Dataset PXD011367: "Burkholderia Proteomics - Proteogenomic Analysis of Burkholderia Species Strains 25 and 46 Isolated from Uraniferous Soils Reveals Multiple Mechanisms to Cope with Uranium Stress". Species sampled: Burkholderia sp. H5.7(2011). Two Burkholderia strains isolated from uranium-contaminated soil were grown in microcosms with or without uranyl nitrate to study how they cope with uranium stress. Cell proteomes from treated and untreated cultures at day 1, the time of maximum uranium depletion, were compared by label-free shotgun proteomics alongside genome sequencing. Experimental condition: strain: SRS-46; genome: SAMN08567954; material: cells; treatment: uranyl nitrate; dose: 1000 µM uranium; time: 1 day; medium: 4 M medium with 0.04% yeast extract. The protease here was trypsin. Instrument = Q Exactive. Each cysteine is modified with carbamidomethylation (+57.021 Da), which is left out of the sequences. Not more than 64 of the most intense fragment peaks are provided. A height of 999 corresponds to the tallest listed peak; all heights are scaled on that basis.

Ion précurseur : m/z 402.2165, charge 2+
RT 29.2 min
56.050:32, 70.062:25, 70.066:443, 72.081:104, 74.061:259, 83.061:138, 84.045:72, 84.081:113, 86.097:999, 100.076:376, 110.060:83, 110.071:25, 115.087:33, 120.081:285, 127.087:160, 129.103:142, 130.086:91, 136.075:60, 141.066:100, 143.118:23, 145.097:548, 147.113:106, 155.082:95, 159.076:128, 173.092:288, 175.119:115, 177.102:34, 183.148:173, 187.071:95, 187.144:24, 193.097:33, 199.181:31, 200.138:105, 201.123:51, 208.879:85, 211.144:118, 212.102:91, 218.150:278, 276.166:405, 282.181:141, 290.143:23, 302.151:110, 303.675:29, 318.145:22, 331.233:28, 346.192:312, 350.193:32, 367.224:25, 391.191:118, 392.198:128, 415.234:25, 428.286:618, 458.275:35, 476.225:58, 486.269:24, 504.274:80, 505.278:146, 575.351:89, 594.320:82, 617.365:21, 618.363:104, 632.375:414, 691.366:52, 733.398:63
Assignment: ADLLDTR
Estimated confidence: highly likely
Also possible: n/a
Modified residues: none
Chemical formula: C33H58N10O13
Mass error: -0.0 ppm
Explained intensity: 25%
Bonds covered: 5 of 6
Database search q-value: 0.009
Matched peaks: 74.061 = imm(T); 86.097 = imm(L/I); 159.076 = a2; 175.119 = y1; 187.071 = b2; 276.166 = y2; 391.191 = y3; 486.269 = y4-H2O; 504.274 = y4; 617.365 = y5
Probably co-isolated: ATGFPIAK/2 at m/z 402.73, with 147.113 = y1; 173.092 = b2; 218.150 = y2; 331.233 = y3; 428.286 = y4; 575.351 = y5; 632.375 = y6